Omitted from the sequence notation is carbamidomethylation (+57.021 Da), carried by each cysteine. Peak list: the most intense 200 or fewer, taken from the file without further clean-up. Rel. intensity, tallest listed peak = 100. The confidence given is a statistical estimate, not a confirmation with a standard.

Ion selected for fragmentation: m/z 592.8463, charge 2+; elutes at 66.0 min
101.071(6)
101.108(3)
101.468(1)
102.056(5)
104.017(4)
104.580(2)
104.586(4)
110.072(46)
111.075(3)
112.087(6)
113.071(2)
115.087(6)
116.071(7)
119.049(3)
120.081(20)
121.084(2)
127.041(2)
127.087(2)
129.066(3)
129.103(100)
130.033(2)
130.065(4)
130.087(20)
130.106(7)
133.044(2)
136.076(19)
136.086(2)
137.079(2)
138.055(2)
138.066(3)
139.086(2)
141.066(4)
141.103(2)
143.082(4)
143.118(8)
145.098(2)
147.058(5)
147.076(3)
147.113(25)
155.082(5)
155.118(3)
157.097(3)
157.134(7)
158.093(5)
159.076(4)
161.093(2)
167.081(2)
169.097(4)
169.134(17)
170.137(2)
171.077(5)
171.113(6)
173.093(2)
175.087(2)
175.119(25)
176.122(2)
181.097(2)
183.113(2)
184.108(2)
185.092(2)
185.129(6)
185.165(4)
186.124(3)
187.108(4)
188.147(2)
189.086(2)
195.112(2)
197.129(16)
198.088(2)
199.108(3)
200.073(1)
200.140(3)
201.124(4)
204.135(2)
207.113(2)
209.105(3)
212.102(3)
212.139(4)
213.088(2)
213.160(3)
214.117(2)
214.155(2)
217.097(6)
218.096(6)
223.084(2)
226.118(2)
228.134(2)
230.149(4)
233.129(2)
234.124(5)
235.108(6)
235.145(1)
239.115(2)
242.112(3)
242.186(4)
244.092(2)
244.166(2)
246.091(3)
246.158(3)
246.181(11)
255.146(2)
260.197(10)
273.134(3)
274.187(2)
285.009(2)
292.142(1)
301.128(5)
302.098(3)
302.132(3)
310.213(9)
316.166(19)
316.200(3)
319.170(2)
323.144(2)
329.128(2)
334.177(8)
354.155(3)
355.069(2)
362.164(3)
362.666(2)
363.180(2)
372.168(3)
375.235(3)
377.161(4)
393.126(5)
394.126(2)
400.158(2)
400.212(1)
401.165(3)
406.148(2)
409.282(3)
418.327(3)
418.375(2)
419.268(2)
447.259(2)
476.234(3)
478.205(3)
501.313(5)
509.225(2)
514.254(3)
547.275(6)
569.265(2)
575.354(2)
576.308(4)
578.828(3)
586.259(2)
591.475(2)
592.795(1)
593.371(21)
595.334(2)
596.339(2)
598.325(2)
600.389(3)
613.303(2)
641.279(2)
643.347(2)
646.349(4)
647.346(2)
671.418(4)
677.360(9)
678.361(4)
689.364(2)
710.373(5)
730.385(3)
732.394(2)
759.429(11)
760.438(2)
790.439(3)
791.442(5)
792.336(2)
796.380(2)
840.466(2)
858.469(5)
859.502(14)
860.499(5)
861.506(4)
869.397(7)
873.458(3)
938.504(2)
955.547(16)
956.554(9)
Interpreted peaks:
147.113  y1+ +K
246.181  y2+ +V
476.234  y4+ +DD
547.275  y5+ +A
646.349  y6+ +V
759.429  y7+ +L
955.547  y9+ +PV
230.149  b2+ +TK
129.103  y1-H2O+
130.087  y1-NH3+
938.504  y9-NH3+
212.139  b2-H2O+
101.108  imm. K
760.438  y7+ iso1
956.554  y9+ iso1
Proposed sequence: TKPVLVADDVK
Probability correct: 0.90
Bonds covered: 7 of 10; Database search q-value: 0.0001; Precursor neutral mass: 1183.678 Da

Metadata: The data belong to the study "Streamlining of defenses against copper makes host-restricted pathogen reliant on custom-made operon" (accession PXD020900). The sample was taken from Bordetella bronchiseptica. Experimental condition: material: cells; medium: Stainer-Scholte medium. The digest was prepared with trypsin. What were the spectra measured on? Q Exactive.